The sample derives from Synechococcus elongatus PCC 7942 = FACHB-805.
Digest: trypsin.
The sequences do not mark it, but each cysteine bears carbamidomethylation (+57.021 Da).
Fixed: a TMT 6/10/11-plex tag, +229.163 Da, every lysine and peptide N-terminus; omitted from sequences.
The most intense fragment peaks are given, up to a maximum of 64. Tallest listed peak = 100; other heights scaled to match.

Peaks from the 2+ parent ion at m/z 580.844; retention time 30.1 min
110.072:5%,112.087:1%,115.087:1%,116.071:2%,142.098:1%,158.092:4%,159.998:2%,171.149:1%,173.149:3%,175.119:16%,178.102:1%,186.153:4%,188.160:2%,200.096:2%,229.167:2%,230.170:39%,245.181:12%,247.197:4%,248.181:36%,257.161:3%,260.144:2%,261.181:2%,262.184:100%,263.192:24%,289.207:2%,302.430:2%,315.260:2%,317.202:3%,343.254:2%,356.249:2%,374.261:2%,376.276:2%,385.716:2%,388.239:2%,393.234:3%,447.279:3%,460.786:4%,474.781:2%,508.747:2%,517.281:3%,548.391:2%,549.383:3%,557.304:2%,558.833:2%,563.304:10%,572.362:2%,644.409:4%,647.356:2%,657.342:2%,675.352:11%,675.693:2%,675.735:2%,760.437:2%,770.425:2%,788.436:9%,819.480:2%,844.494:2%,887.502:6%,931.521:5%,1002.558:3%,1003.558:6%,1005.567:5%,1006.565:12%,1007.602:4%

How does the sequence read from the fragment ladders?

The neutral mass is 1159.673 Da for the 2+ precursor at m/z 580.844.

y series, C-terminal residue first, counted from water plus a proton (19.018):
y1 175.119: +156.101 = R
y? 644.409: +469.290 = a gap (residues unknown)
y? 844.494: +200.085 = tentatively A + E, order unknown
From the last y ion up to MH+: 316.19 = S with the terminal +229.16

Starting from a proton (1.007), the b series reads from the N-terminus:
b1 317.202: +316.195 = S with the terminal +229.16
b2 388.239: +71.037 = A
b3 517.281: +129.042 = E
b5 675.352: +158.071 = tentatively A + S, or G + T, order unknown
b6 788.436: +113.084 = L/I
b7 887.502: +99.066 = V
Gap from the last b ion to MH+ - H2O: 255.17 = tentatively R + V, order unknown

The complement of y 175.119 lies 99.07 from b 887.502: V

Together the steps give SAE[158.071]LVVR, with each open stretch written as its mass. Read L as L or I.

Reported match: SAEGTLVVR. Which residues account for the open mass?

GT accounts for the 158.071 gap (calc. 158.069).
The peptide's calculated mass is 1159.676 Da.

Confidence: very strong, 99%
Ion assignments: 175.119 y1, 644.409 y6, 844.494 y8, 317.202 b1, 388.239 b2, 517.281 b3, 675.352 b5, 788.436 b6, 887.502 b7, 158.092 y1-NH3, 257.161 y2-NH3, 657.342 b5-H2O, 770.425 b6-H2O, 289.207 a1, 647.356 a5, 760.437 a6, 112.087 immonium R-NH3, 230.170 intact tag